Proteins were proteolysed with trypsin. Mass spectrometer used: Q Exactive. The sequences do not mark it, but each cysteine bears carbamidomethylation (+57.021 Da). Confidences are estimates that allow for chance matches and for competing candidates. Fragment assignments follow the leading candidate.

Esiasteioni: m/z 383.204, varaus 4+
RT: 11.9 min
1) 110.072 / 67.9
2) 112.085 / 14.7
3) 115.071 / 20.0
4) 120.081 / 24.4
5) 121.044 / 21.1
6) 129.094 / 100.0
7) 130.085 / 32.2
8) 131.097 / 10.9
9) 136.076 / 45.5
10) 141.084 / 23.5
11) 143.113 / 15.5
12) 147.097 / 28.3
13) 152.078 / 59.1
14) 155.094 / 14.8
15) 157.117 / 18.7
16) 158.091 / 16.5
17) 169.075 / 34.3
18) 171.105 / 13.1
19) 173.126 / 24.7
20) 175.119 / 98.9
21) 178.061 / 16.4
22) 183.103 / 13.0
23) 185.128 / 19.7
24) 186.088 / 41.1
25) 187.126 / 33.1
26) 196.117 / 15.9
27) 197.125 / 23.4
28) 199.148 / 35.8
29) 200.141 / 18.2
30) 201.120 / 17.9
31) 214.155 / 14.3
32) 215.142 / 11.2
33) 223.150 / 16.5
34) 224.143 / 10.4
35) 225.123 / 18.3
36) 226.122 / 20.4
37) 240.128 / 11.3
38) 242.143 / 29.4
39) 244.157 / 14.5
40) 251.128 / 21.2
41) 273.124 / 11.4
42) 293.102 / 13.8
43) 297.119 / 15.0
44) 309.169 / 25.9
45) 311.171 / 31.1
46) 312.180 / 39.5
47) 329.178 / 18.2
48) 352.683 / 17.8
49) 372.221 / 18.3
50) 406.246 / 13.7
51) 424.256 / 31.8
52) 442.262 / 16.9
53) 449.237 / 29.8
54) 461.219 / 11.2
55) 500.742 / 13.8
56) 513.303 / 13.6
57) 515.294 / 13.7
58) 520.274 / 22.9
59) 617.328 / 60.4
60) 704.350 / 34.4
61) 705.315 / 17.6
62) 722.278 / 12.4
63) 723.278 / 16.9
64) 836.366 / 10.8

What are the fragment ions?
175.119 = y1 | 110.072 = imm H | 617.328 = y5 | 312.180 = y2 | 704.350 = y6 | 424.256 = b4-H2O | 311.171 = b3-H2O | 449.237 = y3 | 309.169 = y5²⁺ | 520.274 = y4 | 225.123 = y3²⁺ | 329.178 = b3 | 352.683 = y6²⁺ | 442.262 = b4 | 158.091 = y1-NH3 | 214.155 = a2 | 500.742 = y9-NH3²⁺ | 513.303 = b5 | 224.143 = b2-H2O

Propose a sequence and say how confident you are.
QLSLAQGQSPAHHR
Confidence in the match: high

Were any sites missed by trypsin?
There are none.

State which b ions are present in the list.
b3, b4 and b5.

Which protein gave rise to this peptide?
Xylosyl- and glucuronyltransferase LARGE1 (Large1, Q9Z1M7), residues 82 to 95.

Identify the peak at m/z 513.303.
The ion observed at m/z 513.303 is b5. It represents the first 5 residues (QLSLA), charge 1+.